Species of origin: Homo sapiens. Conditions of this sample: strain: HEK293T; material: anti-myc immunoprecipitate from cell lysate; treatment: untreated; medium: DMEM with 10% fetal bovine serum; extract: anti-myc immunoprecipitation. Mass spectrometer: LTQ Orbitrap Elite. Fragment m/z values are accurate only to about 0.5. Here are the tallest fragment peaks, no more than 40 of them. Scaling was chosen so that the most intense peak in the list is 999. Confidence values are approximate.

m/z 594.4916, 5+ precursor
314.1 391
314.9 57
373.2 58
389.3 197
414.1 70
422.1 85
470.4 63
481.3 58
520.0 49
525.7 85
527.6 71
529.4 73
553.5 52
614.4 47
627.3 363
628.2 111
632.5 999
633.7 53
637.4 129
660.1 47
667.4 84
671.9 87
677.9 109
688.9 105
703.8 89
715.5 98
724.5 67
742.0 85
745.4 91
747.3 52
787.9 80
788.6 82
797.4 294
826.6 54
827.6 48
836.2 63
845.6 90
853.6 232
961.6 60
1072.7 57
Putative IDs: none found
Observed mass: 2967.422 Da